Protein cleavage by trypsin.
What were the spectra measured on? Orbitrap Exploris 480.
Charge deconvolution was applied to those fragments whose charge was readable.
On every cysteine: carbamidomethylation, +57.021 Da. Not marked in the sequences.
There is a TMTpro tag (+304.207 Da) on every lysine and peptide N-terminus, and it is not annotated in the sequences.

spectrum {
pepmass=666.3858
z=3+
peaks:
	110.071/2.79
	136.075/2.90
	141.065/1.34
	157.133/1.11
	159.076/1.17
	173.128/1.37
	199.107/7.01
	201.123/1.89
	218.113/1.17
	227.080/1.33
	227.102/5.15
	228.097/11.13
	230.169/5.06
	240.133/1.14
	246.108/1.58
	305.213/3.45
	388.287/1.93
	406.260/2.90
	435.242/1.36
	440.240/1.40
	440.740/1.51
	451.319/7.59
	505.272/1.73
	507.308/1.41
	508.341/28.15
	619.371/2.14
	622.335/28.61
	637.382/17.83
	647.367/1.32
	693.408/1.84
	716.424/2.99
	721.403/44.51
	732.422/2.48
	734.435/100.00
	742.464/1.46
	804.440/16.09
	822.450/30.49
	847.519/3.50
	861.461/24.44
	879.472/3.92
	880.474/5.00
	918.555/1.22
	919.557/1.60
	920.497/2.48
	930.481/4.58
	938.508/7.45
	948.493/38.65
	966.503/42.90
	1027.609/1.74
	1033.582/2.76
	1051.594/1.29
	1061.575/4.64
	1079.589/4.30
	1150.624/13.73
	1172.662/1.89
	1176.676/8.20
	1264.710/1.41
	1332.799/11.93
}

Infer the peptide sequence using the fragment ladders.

The 3+ precursor ion, m/z 666.3858, has neutral mass 1996.136 Da.

y series, C-terminal end first, starting from the mass of water plus a proton (19.018):
y1 451.319: +432.301 = K(+304.21)
y2 508.341: +57.022 = G
y3 637.382: +129.041 = E
y4 734.435: +97.053 = P
y5 847.519: +113.084 = L/I
y6 918.555: +71.036 = A
From the last y ion to the intact peptide (MH+): 1078.59 = a gap, not read here

From a start of one proton (1.007), the b ions read from the N-terminal end:
b1 406.260: +405.253 = T with the terminal +304.21
b2 507.308: +101.048 = T
b3 622.335: +115.027 = D
b4 721.403: +99.068 = V
b5 822.450: +101.047 = T
b6 879.472: +57.022 = G
b7 966.503: +87.031 = S
b8 1079.589: +113.086 = L/I
b9 1150.624: +71.035 = A

Calculated mass 1996.134 Da; matched peptide TTDVTGSIALPEGK. The steps do not tell L from I, so the letters chosen there are not shown by the ladders.

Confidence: 99%
Peaks accounted for:
- 734.435: y4
- 721.403: b4
- 966.503: b7
- 948.493: b7-H2O
- 822.450: b5
- 622.335: b3
- 508.341: y2
- 861.461: b6-H2O
- 637.382: y3
- 804.440: b5-H2O
- 1150.624: b9
- 228.097: int TGS-H2O
- 451.319: y1
- 938.508: a7
- 199.107: int PE-CO
- 227.102: int PE
- 1061.575: b8-H2O
- 1079.589: b8
- 879.472: b6
- 847.519: y5
- 305.213: cleaved tag
- 716.424: y4-H2O
- 406.260: b1
- 619.371: y3-H2O
- 201.123: int VT
- 693.408: a4
- 246.108: int TGS
- 507.308: b2
- 173.128: int VT-CO
- 141.065: int TG-H2O
- 1051.594: a8
- 918.555: y6
- 159.076: int TG